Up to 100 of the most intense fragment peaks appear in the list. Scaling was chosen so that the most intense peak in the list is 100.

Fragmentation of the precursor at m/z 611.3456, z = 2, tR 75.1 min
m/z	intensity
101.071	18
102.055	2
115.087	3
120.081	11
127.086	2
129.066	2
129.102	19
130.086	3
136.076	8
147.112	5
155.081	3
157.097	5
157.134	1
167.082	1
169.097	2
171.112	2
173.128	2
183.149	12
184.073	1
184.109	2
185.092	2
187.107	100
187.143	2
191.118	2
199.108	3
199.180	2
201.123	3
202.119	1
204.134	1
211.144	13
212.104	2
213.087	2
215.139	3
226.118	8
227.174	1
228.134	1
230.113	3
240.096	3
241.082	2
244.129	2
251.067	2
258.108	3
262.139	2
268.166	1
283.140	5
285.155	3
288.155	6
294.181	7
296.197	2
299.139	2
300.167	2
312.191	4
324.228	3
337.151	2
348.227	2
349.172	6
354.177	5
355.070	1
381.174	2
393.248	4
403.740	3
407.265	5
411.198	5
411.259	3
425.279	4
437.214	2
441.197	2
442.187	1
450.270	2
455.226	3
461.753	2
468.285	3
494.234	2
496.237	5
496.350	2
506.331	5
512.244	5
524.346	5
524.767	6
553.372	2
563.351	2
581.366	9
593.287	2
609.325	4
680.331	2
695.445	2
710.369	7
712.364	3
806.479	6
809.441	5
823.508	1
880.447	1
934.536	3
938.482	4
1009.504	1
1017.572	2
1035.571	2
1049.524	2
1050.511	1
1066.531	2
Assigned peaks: 101.071 = immonium Q; 169.097 = y2-18; 183.149 = a2; 187.107 = y2; 211.144 = b2; 283.140 = int(GPQ); 288.155 = y3; 294.181 = int(PIT-18); 312.191 = int(PIT); 324.228 = b3; 354.177 = int(PQQ); 407.265 = b4-18; 411.198 = int(GPQQ); 411.259 = int(PITV); 425.279 = b4; 455.226 = int(PQQT); 468.285 = int(PITVG); 496.350 = a5; 506.331 = b5-18; 524.346 = b5; 553.372 = a6; 563.351 = b6-18; 581.366 = b6; 680.331 = y7-18; 806.479 = b8; 880.447 = y9-18; 934.536 = b9; 1017.572 = b10-18
Plausible peptides:
1. LPITVGPQQTPA (0.99)
Theoretical neutral mass: 1220.6765 Da; Precursor mass error: +0.1 ppm; Intensity explained: 52%; Backbone bonds with an ion: 8 of 11; Protein match: Uncharacterized protein (D9Q98_005915, A0A9D4Z115); Residues: 111-122; Measured neutral mass: 1220.677 Da

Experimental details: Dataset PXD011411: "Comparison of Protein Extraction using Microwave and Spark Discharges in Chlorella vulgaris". Taxonomy: Chlorella vulgaris. Sample details: material: whole cells; treatment: spark discharge; extract: pellet; time: directly processed. Protease: trypsin. Fragmentation: HCD; instrument: Q Exactive.